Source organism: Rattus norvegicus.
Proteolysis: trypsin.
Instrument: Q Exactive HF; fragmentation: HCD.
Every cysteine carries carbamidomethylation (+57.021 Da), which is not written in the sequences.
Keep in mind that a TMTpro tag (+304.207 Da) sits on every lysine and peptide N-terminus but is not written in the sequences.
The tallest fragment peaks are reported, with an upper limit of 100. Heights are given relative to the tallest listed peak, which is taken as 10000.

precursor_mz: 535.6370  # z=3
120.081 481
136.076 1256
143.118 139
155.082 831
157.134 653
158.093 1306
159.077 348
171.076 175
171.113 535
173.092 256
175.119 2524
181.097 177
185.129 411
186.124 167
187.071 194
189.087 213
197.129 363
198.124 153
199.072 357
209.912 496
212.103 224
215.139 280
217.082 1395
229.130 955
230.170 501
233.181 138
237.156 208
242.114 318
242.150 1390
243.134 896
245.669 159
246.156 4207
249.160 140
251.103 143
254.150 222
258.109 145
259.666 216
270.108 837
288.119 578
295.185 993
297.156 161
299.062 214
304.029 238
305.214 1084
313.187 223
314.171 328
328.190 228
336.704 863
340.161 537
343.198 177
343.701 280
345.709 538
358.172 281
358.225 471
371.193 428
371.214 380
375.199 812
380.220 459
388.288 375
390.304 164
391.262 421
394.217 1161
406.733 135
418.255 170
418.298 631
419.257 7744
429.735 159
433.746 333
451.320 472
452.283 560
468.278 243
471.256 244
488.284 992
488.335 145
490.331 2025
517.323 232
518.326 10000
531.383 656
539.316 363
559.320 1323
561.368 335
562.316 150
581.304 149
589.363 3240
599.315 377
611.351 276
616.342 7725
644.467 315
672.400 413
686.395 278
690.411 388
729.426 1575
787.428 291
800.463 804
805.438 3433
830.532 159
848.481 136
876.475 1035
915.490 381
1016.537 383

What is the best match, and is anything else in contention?
* NVATDALGALEAR (0.99)

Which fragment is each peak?
b(2) 518.326 | b(1) 419.257 | y(6) 616.342 | y(2) 246.156 | b(5) 805.438 | b(3) 589.363 | y(1) 175.119 | a(2) 490.331 | y(7) 729.426 | int. TD 217.082 | int. ALG 242.150 | y(5) 559.320 | y(1)-NH3 158.093 | cleaved tag 305.214 | b(6) 876.475 | y(4) 488.284 | y(2)-NH3 229.130 | int. LE 243.134 | int. ATD-H2O 270.108 | int. AT-H2O 155.082 | y(3) 375.199 | y(8) 800.463 | int. AL-CO 157.134 | int. ATD 288.119 | int. VA 171.113 | int. GALE 371.193 | a(1) 391.262 | b(4)-H2O 672.400 | int. AL 185.129 | b(4) 690.411 | y(10) 1016.537 | y(9) 915.490 | y(6)-NH3 599.315 | int. TD-H2O 199.072 | int. DA-CO 159.077 | a(3) 561.368 | int. ALE 314.171 | b(5)-H2O 787.428 | y(3)-NH3 358.172 | int. LE-CO 215.139 | int. AT 173.092 | y(4)-NH3 471.256 | int. ALGA 313.187 | int. TD-CO 189.087 | int. DA 187.071 | int. VA-CO 143.118 | a(6) 848.481

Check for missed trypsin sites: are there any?
It has none.

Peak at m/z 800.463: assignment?
m/z 800.463, ion y(8), the last 8 residues (ALGALEAR), charge 1+.

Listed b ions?
b1, b2, b3, b4, b5 and b6.